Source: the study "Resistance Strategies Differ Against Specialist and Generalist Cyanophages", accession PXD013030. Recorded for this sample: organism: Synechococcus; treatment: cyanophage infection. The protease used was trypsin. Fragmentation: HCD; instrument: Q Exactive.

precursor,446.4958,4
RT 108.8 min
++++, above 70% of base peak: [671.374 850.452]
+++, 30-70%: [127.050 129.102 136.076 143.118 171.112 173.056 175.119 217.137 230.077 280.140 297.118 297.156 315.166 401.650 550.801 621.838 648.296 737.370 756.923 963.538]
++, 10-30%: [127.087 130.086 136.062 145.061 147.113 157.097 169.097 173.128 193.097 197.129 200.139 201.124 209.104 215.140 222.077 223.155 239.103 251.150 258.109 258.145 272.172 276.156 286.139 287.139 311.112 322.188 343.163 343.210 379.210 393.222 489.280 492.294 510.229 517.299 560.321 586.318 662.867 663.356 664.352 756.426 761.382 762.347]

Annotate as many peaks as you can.
510.229 [y4], 737.370 [y6], 850.452 [y7], 963.538 [y8], 550.801 [y9^2], 586.318 [y10^2], 621.838 [y11^2], 671.374 [y12^2], 756.426 [y14^2], 157.097 [b2], 258.109 [y2-18], 129.102 [a2], 230.077 [internal-GDG], 280.140 [internal-AAH], 286.139 [internal-DGL], 322.188 [internal-AHI], 343.163 [internal-GDGL], 379.210 [internal-VAAH], 393.222 [internal-AAHI], 756.923 [y14^2+i]

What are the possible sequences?
VGDGLVAAHIIARPHQE, 0.99

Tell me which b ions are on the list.
b2.